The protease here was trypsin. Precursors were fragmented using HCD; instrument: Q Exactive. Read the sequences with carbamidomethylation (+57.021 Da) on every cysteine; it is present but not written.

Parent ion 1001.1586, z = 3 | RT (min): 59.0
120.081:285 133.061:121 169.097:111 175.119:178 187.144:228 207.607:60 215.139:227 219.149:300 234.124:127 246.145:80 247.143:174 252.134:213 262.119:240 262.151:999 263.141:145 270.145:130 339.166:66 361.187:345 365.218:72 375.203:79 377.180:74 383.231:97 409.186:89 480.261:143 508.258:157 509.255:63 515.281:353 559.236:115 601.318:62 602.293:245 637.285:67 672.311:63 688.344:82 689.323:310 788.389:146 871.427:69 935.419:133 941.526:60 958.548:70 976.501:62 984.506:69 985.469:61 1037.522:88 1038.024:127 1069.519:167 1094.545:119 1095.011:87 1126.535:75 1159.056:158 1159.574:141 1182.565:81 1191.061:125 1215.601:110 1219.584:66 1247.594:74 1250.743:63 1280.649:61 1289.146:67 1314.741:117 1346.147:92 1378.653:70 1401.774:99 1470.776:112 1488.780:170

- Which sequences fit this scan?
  {"VFNFIENPYRPVTFDNLM[Oxidation]VSPQN[Deamidated]SR": "almost certain, 98%"}

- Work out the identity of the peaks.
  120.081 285 F immonium
133.061 121 ?
169.097 111 ?
175.119 178 y1
187.144 228 ?
207.607 60 ?
215.139 227 ?
219.149 300 a2
234.124 127 internal FN-CO
246.145 80 ?
247.143 174 b2
252.134 213 ?
262.119 240 internal FN
262.151 999 y2
263.141 145 ?
270.145 130 ?
339.166 66 ?
361.187 345 b3
365.218 72 ?
375.203 79 internal NFI
377.180 74 y3
383.231 97 ?
409.186 89 internal FNF
480.261 143 a4
508.258 157 b4
509.255 63 ?
515.281 353 ?
559.236 115 ?
601.318 62 ?
602.293 245 y5
637.285 67 ?
672.311 63 ?
688.344 82 ?
689.323 310 y6
788.389 146 y7
871.427 69 y8-CH4SO
935.419 133 y8
941.526 60 ?
958.548 70 ?
976.501 62 ?
984.506 69 y9-CH4SO
985.469 61 ?
1037.522 88 y18-CH4SO++
1038.024 127 y18-CH4SO++ isotope
1069.519 167 y18++
1094.545 119 y19-CH4SO++
1095.011 87 ?
1126.535 75 y19++
1159.056 158 y20-CH4SO++
1159.574 141 ?
1182.565 81 y20-NH3++
1191.061 125 y20++
1215.601 110 y21-CH4SO++
1219.584 66 ?
1247.594 74 y21++
1250.743 63 ?
1280.649 61 b10
1289.146 67 ?
1314.741 117 ?
1346.147 92 ?
1378.653 70 ?
1401.774 99 ?
1470.776 112 ?
1488.780 170 ?

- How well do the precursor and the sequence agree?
  Error in ppm: +3.3 (calculated m/z 1001.1553).

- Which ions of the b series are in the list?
  b2, b3, b4 and b10.